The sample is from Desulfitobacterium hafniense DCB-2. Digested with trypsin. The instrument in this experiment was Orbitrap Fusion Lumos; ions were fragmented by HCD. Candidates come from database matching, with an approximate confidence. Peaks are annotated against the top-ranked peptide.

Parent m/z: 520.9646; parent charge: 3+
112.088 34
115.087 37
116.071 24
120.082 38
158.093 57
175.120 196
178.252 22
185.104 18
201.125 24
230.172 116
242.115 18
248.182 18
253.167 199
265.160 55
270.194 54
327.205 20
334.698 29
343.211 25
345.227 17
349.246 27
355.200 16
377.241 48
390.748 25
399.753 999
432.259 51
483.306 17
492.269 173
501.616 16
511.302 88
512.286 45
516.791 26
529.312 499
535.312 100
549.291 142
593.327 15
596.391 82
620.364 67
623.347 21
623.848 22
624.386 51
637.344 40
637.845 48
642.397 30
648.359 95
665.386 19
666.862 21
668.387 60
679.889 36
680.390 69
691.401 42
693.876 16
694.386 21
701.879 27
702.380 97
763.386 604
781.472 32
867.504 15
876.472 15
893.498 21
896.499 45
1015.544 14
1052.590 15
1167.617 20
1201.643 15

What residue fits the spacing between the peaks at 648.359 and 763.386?
The residue matching the gap of 115.027 is aspartate (D), residue mass 115.027.

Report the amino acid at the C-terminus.
Arginine (R)

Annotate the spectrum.
* 112.088 = immonium R-NH3
* 120.082 = immonium F
* 158.093 = y1-NH3
* 175.120 = y1
* 230.172 = tag ion
* 242.115 = internal-PSG
* 265.160 = y5^2
* 270.194 = y2-H2O
* 334.698 = y6-NH3^2
* 343.211 = y6^2
* 345.227 = y3
* 349.246 = a1
* 355.200 = internal-PSGL
* 377.241 = b1
* 390.748 = y7-H2O^2
* 399.753 = y7^2
* 432.259 = y4
* 492.269 = b2
* 511.302 = y5-H2O
* 512.286 = y5-NH3
* 516.791 = b7^2
* 529.312 = y5
* 535.312 = y10^2
* 549.291 = b3
* 620.364 = a4
* 637.344 = b10^2
* 637.845 = b10^2 isotope
* 648.359 = b4
* 668.387 = y6-NH3
* 763.386 = b5
* 781.472 = y7-NH3
* 876.472 = b6
* 896.499 = y8-NH3
* 1015.544 = b7-NH3
* 1052.590 = y10-NH3
* 1167.617 = y11-NH3

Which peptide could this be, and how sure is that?
(tmt)-FDGVDLRPSGLR
ID confidence: 99%

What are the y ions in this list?
y1, y3, y4, y5, y6, y7 and y10.

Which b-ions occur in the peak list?
b1, b2, b3, b4, b5, b6, b7 and b10.